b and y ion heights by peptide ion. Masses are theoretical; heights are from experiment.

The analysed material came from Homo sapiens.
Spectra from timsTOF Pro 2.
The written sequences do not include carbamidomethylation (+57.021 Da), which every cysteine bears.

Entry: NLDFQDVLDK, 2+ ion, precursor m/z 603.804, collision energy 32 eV
<peaks>
[228.134, 882] "b2"
[262.140, 416] "y2"
[343.161, 366] "b3"
[375.224, 833] "y3"
[474.292, 816] "y4"
[589.319, 183] "y5"
[717.378, 649] "y6"
[733.315, 400] "b6"
[864.446, 999] "y7"
[979.473, 999] "y8"
[1092.557, 383] "y9"
</peaks>

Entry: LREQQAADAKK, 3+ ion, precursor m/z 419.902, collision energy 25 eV
<peaks>
[270.192, 342] "b2"
[346.245, 438] "y3"
[461.272, 137] "y4"
[527.294, 999] "b4"
[532.309, 301] "y5"
[603.346, 931] "y6"
[655.352, 616] "b5"
</peaks>

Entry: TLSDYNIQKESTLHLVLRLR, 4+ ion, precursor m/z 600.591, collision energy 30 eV
<peaks>
[328.732, 999] "y5(2+)"
[453.803, 540] "y7(2+)"
[604.385, 540] "y10(2+)"
[656.457, 479] "y5"
[668.907, 642] "y11(2+)"
[732.954, 459] "y12(2+)"
[769.541, 398] "y6"
[796.983, 479] "y13(2+)"
[853.525, 102] "y14(2+)"
[910.547, 673] "y15(2+)"
[992.079, 377] "y16(2+)"
[1056.576, 469] "b18(2+)"
[1093.108, 306] "y18(2+)"
</peaks>

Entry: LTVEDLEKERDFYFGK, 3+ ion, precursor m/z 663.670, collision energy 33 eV
<peaks>
[215.139, 178] "b2"
[331.171, 185] "y5(2+)"
[351.203, 446] "y3"
[443.250, 84] "b4"
[466.735, 202] "y7(2+)"
[514.266, 397] "y4"
[558.277, 42] "b5"
[595.304, 258] "y9(2+)"
[607.325, 240] "b10(2+)"
[659.825, 101] "y10(2+)"
[661.334, 195] "y5"
[664.838, 77] "b11(2+)"
[671.361, 38] "b6"
[716.367, 282] "y11(2+)"
[738.372, 181] "b12(2+)"
[773.880, 491] "y12(2+)"
[776.361, 299] "y6"
[800.404, 80] "b7"
[838.402, 655] "y13(2+)"
[887.936, 999] "y14(2+)"
[921.949, 157] "b15(2+)"
[932.462, 132] "y7"
[938.460, 526] "y15(2+)"
[1061.505, 94] "y8"
[1189.600, 45] "y9"
[1318.643, 38] "y10"
[1431.727, 80] "y11"
[1546.754, 97] "y12"
[1675.796, 35] "y13"
</peaks>

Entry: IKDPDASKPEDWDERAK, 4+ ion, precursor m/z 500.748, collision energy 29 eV
<peaks>
[357.213, 739] "b3"
[374.251, 96] "y3"
[402.704, 417] "y6(2+)"
[503.294, 539] "y4"
[524.738, 235] "y8(2+)"
[541.280, 426] "b10(2+)"
[573.265, 782] "y9(2+)"
[618.321, 513] "y5"
[637.312, 547] "y10(2+)"
[640.330, 652] "b6"
[680.828, 686] "y11(2+)"
[716.347, 652] "y12(2+)"
[727.362, 495] "b7"
[773.860, 443] "y13(2+)"
[804.400, 321] "y6"
[822.387, 669] "y14(2+)"
[919.427, 417] "y7"
[1145.522, 999] "y9"
[1360.649, 487] "y11"
</peaks>